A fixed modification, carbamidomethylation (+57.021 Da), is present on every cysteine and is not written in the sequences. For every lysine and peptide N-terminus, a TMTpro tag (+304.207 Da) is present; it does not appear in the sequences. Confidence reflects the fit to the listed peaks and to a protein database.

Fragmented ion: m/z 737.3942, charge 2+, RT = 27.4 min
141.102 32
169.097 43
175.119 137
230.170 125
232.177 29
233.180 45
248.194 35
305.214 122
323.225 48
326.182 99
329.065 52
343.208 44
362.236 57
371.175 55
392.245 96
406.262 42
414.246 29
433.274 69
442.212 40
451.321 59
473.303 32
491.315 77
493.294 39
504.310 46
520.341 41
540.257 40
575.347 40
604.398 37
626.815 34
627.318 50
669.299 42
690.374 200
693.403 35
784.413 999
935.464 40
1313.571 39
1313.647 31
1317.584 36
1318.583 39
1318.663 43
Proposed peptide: GAAADPLCAPAR, 0.99
Formula: C56[13C]7H105N17[15N]2O19S
Monoisotopic mass: 1472.7730 Da
Precursor error: +0.5 ppm
Intensity explained: 63%
Bonds covered: 8 of 11
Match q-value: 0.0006
Measured neutral mass: 1472.774 Da
Order not shown by the fragments: P6-C8, P10-A11
Peak identities:
141.102 32 internal AP-CO
169.097 43 internal AP
175.119 137 y1
230.170 125 none
232.177 29 none
233.180 45 none
248.194 35 none
305.214 122 whole tag
323.225 48 none
326.182 99 y3-NH3
329.065 52 none
343.208 44 y3
362.236 57 b1
371.175 55 internal PLC
392.245 96 none
406.262 42 none
414.246 29 y4
433.274 69 b2
442.212 40 internal PLCA
451.321 59 none
473.303 32 none
491.315 77 none
493.294 39 none
504.310 46 b3
520.341 41 none
540.257 40 none
575.347 40 b4
604.398 37 none
626.815 34 none
627.318 50 none
669.299 42 none
690.374 200 b5
693.403 35 none
784.413 999 y7
935.464 40 none
1313.571 39 none
1313.647 31 none
1317.584 36 none
1318.583 39 none
1318.663 43 none

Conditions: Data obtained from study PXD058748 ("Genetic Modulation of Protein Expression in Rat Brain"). The sample originates from Rattus norvegicus. Proteolytic enzyme: trypsin. Peptides were fragmented with HCD and the spectra were recorded on Orbitrap Fusion.